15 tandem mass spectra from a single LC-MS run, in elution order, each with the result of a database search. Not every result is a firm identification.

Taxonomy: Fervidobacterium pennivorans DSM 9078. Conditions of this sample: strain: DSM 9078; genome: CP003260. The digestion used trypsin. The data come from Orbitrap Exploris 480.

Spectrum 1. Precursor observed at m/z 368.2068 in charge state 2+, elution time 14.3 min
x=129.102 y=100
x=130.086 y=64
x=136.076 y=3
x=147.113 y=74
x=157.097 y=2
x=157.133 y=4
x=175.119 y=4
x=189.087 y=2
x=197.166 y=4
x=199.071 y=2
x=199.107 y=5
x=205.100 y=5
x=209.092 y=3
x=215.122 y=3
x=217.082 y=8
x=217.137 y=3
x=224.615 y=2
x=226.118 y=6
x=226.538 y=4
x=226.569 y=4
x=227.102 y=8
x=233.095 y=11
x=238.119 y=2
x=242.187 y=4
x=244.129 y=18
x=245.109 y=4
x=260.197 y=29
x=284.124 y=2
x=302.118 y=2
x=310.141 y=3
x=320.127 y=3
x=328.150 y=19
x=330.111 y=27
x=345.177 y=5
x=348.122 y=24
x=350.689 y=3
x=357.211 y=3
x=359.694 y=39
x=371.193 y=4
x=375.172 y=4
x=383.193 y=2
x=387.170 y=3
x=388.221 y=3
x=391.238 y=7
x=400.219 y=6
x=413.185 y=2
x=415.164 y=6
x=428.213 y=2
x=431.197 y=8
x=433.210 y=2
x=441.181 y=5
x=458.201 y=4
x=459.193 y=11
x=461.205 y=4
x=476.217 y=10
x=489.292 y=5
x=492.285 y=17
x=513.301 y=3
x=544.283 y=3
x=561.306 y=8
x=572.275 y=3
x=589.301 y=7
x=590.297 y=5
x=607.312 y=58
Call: no confident match
Measured neutral mass: 734.399 Da

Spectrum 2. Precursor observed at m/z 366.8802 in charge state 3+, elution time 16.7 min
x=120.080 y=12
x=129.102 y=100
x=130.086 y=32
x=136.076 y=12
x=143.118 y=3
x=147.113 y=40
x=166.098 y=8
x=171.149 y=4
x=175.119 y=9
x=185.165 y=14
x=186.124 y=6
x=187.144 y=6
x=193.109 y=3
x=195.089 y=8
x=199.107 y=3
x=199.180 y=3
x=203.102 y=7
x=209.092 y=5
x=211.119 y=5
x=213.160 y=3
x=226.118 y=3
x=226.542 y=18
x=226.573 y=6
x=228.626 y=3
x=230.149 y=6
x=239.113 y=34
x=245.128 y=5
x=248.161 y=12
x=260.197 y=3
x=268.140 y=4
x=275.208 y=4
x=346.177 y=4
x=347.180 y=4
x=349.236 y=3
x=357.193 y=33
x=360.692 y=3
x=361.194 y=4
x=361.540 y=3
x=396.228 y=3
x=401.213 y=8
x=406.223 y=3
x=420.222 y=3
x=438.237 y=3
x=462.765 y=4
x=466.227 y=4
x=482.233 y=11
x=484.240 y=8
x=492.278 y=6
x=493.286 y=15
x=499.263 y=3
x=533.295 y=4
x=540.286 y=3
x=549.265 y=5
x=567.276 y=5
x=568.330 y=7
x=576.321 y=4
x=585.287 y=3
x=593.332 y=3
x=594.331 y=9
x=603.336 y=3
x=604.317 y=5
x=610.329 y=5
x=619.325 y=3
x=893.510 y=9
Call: (-17.03)-QRVDKQTLK
P(correct): 70%
Also possible: none found
Measured neutral mass: 1097.619 Da
Explained peaks:
y1-18	129.102
y1-17	130.086
y1	147.113
y2	260.197
b2	268.140
b6-18^2	360.692
b7^2	420.222
b4	482.233
b5	610.329

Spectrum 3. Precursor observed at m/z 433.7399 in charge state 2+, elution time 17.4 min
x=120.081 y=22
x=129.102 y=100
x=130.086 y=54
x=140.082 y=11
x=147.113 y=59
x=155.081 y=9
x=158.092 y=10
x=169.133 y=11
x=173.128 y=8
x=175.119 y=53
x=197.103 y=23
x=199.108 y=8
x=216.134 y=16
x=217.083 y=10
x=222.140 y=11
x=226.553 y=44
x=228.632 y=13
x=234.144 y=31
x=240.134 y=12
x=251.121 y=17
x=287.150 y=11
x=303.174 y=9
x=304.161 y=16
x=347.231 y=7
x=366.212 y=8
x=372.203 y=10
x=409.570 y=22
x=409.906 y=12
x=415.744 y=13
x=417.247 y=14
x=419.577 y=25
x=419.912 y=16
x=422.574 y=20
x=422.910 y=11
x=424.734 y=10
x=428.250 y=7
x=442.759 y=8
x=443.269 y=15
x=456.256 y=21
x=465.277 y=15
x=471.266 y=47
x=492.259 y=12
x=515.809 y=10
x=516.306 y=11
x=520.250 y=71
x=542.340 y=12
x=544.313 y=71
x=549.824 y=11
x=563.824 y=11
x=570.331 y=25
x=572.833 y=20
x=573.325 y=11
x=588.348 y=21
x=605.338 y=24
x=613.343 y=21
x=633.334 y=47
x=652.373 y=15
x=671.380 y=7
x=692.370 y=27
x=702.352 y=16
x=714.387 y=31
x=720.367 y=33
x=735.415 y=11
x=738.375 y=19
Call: unidentified
Measured neutral mass: 865.465 Da

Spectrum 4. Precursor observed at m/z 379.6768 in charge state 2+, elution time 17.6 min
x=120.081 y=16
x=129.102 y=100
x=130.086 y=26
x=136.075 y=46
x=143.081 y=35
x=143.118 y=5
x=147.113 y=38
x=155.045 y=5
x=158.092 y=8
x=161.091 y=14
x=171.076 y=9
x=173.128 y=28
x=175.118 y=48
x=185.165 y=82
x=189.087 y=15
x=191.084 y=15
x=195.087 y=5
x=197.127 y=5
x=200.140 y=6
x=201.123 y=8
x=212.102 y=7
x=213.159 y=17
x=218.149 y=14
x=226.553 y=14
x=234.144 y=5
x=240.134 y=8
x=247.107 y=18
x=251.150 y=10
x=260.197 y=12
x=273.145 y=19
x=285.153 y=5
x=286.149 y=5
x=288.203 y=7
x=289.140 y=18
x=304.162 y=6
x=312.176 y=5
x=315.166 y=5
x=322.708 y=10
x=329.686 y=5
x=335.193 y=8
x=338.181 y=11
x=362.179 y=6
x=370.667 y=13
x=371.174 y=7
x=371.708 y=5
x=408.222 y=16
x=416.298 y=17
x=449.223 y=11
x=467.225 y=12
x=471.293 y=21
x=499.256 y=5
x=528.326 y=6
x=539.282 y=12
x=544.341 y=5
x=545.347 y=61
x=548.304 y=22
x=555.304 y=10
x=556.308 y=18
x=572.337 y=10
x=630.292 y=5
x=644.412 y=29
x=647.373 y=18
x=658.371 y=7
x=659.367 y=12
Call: no confident match
Measured neutral mass: 757.339 Da

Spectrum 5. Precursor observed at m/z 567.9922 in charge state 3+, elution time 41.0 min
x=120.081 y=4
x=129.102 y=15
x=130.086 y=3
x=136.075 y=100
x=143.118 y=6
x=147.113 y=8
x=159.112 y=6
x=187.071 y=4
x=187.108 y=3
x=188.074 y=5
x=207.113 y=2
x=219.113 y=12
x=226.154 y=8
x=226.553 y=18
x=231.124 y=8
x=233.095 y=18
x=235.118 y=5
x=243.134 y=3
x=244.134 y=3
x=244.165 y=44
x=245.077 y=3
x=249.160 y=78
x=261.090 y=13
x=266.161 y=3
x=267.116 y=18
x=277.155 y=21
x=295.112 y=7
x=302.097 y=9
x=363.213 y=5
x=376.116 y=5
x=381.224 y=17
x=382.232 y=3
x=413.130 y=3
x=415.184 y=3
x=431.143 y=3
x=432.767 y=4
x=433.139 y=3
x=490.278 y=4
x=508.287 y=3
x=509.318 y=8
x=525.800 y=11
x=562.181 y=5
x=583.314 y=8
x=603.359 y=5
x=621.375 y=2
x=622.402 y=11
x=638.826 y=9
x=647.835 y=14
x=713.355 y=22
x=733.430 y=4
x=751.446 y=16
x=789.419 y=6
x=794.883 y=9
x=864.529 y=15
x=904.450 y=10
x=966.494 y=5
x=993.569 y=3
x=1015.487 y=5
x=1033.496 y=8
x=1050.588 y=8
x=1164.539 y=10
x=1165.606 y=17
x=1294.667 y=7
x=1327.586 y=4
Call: no reliable match
Measured neutral mass: 1700.955 Da
Some peaks fit a peptide that may have been co-isolated: LYMEDGEIELKHPK, 3+, precursor 567.95. Ions: y1 147.113, y2 244.165, b2 277.155, y3 381.224, y4 509.318, y5 622.402, y6 751.446, y7 864.529, y8 993.569, y9 1050.588, y11 1294.667

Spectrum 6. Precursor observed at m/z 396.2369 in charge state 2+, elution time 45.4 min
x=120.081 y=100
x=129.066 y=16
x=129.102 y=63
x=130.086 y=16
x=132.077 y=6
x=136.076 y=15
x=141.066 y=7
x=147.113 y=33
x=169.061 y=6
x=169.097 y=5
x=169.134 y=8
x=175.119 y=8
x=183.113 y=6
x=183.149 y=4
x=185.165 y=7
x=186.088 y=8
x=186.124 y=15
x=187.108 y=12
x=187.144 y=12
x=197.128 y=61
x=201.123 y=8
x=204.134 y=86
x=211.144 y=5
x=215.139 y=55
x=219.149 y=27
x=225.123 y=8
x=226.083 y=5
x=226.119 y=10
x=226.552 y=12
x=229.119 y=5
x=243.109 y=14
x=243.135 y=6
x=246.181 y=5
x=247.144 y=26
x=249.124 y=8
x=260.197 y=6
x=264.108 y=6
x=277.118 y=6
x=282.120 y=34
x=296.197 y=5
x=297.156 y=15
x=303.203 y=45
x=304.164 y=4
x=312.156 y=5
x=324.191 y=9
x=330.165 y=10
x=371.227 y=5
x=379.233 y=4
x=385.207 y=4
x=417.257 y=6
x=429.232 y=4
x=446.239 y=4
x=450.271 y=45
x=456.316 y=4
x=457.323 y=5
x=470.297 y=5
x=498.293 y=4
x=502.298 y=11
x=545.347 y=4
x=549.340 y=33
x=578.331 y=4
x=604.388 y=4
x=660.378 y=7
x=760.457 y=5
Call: EIVFVGK
P(correct): 90%
Also possible: none found
Precursor mass error: +0.5 ppm
Measured neutral mass: 790.459 Da
Residues whose order the peaks leave open: E1-I2
Explained peaks:
immonium F	120.081
y1-18	129.102
y1-17	130.086
y1	147.113
y2-18	186.124
y2-17	187.108
y2	204.134
a2	215.139
int. VF-28	219.149
b2-18	225.123
b2	243.135
int. VF	247.144
y3	303.203
int. FVG	304.164
b3-18	324.191
y4	450.271
y5	549.340

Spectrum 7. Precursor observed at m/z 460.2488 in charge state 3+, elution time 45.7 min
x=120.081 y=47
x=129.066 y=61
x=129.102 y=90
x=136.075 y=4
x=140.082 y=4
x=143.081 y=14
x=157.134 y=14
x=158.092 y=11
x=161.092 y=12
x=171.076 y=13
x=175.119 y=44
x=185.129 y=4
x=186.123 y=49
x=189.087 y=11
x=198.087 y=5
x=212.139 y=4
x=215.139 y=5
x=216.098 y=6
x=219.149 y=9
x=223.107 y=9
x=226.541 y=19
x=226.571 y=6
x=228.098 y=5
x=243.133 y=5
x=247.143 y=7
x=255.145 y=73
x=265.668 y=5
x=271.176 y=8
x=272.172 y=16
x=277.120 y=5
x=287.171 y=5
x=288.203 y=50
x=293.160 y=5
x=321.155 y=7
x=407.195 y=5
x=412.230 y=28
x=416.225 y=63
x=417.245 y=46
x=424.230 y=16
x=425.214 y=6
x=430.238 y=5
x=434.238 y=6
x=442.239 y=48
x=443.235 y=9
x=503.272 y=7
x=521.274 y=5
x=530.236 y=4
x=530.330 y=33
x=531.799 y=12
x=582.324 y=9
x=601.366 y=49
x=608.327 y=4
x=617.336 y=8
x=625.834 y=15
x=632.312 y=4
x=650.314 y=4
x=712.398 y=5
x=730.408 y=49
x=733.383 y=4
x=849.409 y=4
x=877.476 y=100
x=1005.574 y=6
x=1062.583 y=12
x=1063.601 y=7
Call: none found
Measured neutral mass: 1377.725 Da

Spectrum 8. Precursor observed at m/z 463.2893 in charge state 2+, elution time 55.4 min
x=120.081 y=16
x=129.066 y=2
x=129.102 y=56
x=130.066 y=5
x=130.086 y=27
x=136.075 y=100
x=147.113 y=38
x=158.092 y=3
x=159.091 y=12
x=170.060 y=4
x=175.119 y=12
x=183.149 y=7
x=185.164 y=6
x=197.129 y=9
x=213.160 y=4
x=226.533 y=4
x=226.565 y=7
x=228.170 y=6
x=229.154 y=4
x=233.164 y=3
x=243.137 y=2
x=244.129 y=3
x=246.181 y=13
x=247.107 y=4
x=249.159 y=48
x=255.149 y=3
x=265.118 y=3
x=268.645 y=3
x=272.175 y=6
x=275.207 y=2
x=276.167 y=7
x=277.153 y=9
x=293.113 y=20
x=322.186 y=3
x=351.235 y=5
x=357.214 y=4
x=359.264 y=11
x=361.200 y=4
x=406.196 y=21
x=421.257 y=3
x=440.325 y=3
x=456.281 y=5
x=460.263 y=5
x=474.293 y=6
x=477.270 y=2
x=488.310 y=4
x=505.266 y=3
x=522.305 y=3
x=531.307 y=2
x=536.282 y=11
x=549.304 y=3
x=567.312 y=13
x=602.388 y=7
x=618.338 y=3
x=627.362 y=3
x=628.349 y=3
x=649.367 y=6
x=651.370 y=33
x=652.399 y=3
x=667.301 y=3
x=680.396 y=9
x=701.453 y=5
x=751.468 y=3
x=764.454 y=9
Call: (-17.03)-QIVKDLVK
P(correct): 95%
Also possible: none found
Precursor mass error: -0.4 ppm
Taxon: Fervidobacterium pennivorans
Measured neutral mass: 924.564 Da
Residues whose order the peaks leave open: Q1-I2
Explained peaks:
y1-18	129.102
y1-17	130.086
y1	147.113
a2	197.129
y2-18	228.170
y2-17	229.154
y2	246.181
y6^2	351.235
int. KDL	357.214
y3	359.264
y4-18	456.281
y4	474.293
b5-18	549.304
b5	567.312
y5	602.388
a6	652.399
b6	680.396
y6	701.453

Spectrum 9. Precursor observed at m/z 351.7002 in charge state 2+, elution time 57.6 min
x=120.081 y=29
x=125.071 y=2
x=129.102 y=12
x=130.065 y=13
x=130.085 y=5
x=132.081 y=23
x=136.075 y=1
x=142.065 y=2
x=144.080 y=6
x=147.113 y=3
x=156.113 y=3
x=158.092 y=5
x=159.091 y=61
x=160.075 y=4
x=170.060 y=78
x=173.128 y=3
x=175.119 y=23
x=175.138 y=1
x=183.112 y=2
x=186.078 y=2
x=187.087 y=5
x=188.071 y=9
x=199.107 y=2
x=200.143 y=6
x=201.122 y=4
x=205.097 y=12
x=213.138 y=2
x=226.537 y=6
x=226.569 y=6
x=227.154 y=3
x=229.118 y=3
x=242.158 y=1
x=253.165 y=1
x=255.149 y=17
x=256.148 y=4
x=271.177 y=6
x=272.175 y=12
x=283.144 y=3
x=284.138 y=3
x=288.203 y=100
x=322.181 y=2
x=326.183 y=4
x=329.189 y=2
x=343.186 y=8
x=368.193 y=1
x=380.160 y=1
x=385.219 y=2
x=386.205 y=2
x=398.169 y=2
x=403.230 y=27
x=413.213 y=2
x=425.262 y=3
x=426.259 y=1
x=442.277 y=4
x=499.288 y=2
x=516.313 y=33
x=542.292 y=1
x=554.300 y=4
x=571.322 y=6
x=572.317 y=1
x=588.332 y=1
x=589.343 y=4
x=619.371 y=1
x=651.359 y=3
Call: no reliable match
Measured neutral mass: 701.386 Da

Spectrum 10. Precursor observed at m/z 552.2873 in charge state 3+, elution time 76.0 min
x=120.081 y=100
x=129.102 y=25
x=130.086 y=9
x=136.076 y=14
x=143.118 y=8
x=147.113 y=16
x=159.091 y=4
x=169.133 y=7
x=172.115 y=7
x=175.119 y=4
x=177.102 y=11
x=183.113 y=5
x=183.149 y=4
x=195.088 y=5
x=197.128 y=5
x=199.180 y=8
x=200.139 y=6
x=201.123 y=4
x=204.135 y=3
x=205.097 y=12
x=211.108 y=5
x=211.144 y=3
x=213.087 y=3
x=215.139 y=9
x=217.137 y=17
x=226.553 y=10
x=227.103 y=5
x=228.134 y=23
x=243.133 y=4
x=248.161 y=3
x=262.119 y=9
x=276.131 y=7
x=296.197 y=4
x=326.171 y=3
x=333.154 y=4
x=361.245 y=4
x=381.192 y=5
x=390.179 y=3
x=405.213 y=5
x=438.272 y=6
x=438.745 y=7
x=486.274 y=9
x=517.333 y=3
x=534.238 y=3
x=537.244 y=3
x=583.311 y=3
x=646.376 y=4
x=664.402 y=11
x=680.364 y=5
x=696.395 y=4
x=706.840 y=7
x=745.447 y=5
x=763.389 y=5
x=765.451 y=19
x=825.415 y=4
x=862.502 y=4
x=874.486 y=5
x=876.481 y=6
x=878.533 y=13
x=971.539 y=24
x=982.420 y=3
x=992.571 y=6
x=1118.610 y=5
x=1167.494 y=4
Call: none found
Measured neutral mass: 1653.840 Da

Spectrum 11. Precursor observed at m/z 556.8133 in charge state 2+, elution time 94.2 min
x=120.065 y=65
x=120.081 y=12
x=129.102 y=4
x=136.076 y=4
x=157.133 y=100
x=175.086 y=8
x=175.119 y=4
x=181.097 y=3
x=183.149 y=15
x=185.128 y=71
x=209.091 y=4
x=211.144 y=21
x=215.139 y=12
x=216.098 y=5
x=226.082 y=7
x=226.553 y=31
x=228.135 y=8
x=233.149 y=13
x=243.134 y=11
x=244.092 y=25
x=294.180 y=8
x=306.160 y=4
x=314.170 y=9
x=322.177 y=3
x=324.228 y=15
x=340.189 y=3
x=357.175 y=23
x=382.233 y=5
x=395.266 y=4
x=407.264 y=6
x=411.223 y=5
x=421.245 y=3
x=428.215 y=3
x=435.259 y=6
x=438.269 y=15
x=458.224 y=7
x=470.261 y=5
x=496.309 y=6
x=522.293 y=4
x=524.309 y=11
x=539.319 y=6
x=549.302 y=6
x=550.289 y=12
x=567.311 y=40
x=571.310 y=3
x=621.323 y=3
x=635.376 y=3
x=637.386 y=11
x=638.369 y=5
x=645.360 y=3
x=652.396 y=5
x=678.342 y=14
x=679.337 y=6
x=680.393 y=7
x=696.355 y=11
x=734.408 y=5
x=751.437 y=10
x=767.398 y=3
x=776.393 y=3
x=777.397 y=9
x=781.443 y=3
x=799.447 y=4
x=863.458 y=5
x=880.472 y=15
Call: not identified
Measured neutral mass: 1111.612 Da

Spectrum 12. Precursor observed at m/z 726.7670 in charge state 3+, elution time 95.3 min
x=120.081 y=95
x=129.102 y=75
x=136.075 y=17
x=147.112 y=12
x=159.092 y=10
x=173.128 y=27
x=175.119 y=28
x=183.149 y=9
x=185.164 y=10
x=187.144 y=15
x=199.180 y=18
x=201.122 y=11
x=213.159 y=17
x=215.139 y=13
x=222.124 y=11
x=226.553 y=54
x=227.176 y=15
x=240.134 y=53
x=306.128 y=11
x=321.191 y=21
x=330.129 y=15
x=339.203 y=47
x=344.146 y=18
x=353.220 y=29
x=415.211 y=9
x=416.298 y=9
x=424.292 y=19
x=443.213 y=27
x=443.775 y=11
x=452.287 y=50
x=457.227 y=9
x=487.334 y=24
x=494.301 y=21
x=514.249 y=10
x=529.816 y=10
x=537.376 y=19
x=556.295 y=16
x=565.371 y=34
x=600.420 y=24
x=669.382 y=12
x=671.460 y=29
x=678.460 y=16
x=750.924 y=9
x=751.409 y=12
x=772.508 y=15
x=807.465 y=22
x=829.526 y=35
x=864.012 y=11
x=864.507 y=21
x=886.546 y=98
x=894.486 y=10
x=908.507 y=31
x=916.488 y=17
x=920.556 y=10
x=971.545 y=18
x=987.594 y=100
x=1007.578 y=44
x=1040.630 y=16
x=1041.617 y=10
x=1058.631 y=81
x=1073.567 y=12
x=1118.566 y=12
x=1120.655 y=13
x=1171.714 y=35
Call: not identified
Measured neutral mass: 2177.279 Da

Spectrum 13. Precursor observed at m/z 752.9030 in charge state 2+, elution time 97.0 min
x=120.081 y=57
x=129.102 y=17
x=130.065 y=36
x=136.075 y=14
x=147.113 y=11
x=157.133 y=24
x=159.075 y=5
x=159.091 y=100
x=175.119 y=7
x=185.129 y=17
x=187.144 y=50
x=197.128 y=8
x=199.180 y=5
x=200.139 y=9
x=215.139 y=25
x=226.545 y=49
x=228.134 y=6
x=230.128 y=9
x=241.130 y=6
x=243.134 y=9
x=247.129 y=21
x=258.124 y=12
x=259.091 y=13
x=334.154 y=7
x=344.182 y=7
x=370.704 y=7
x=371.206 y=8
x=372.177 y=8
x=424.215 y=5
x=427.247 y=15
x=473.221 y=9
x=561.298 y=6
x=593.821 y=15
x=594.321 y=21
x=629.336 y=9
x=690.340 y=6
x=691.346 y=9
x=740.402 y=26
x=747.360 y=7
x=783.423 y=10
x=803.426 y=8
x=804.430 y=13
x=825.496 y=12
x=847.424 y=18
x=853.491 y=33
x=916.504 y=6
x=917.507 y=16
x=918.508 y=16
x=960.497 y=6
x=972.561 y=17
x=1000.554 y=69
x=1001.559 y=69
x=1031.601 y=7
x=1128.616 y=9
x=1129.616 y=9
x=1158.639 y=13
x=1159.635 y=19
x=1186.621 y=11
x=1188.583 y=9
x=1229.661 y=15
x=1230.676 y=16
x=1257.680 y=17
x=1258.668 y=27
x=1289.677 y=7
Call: no reliable match
Measured neutral mass: 1503.791 Da
Some peaks fit a peptide that may have been co-isolated: TLEEIILEAANSAK, 2+, precursor 751.41. Ions: y1 147.113, b2 215.139, b3 344.182, b4 473.221, y6 561.298, y7 690.340, y8 803.426, y9 916.504, y11 1158.639

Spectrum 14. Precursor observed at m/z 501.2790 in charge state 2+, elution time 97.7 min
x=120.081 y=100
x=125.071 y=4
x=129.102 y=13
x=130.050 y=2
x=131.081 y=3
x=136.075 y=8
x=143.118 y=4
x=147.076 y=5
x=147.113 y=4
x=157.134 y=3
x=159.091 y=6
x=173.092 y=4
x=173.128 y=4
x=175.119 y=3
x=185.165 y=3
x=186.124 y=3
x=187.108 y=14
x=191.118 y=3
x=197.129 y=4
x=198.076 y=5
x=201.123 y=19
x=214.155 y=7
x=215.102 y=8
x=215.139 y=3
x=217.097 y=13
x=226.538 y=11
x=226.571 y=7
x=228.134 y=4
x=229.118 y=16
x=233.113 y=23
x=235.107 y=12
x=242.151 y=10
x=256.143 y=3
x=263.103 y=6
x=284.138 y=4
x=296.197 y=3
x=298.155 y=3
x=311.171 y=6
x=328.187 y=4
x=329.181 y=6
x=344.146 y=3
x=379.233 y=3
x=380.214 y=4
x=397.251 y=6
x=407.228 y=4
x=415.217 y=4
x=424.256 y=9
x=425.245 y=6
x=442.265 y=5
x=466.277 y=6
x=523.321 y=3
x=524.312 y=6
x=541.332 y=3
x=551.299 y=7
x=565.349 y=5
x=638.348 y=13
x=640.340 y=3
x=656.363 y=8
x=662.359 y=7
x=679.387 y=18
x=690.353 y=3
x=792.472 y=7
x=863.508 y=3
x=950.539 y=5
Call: QLSLVDLDV
P(correct): 95%
Also possible: none found
Precursor mass error: -0.6 ppm
Taxon: Fervidobacterium pennivorans
Measured neutral mass: 1000.543 Da
Residues whose order the peaks leave open: Q1-L2, D8-V9
Explained peaks:
a2	214.155
y2-18	215.102
y2	233.113
b2	242.151
b3-18	311.171
y3-18	328.187
b3	329.181
int. DLD	344.146
int. SLVD	415.217
b4-18	424.256
b4-17	425.245
b4	442.265
b5-18	523.321
b5-17	524.312
b5	541.332
b6-18	638.348
b6	656.363

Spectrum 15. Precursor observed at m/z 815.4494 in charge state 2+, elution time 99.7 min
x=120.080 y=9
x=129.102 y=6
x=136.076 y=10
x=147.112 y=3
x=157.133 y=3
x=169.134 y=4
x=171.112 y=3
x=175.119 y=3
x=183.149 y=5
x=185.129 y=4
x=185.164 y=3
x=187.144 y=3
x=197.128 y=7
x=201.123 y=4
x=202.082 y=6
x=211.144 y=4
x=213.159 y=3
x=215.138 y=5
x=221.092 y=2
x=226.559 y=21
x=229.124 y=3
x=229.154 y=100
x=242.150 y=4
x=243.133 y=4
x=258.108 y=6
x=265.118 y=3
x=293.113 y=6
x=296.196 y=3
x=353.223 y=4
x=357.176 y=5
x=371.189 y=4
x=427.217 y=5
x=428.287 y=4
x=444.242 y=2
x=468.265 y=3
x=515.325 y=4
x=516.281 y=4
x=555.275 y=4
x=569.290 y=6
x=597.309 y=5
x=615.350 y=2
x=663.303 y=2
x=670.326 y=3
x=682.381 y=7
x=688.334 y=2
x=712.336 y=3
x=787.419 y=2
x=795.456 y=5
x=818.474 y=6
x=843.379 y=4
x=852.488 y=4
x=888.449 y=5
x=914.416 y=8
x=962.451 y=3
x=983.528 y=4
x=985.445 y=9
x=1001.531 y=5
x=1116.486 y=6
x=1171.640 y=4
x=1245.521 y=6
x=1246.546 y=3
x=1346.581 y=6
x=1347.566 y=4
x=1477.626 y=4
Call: unidentified
Measured neutral mass: 1628.884 Da